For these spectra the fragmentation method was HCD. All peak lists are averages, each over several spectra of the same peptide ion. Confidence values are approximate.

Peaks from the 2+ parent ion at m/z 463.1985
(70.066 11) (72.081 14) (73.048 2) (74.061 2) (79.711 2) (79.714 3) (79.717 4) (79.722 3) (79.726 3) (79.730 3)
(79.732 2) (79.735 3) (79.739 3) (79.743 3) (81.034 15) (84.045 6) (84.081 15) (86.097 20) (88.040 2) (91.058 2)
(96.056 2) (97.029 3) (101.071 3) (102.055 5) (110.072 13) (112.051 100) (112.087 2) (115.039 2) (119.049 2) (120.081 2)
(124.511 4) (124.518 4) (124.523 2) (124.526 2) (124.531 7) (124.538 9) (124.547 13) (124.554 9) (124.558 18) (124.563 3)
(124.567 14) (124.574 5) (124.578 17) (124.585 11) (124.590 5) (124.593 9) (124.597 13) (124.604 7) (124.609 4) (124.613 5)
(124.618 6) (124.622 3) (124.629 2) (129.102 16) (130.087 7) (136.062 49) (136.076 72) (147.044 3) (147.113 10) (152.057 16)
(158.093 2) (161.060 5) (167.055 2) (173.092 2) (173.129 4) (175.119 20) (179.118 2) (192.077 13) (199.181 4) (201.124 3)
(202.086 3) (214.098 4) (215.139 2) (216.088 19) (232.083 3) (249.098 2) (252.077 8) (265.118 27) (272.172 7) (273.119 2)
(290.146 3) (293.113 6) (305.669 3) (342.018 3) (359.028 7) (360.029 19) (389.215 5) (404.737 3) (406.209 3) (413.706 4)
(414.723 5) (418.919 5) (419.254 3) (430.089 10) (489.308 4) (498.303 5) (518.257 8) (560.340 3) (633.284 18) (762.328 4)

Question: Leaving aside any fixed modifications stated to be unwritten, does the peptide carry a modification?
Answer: The answer is no.

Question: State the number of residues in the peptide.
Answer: Peptide length = 7 residues.

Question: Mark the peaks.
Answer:
mz,ion
175.119,y1 +R
290.146,y2 +D
389.215,y3 +V
518.257,y4 +E
633.284,y5 +D
762.328,y6 +E
293.113,b2 +YE
158.093,y1-NH3
273.119,y2-NH3
265.118,a2
72.081,immonium V
84.045,immonium E-H2O
88.040,immonium D
102.055,immonium E
112.087,immonium R-NH3
136.076,immonium Y

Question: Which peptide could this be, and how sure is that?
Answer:
#1 YEDEVDR, 99%

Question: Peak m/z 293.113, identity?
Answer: Ion b2 is the peak at m/z 293.113: the first 2 residues (YE), charge 1+.

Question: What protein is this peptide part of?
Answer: Uncharacterized protein YjgR (yjgR, P39342), residues 408 to 414.

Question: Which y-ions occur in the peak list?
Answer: y1, y2, y3, y4, y5 and y6.

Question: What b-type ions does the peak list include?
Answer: b2.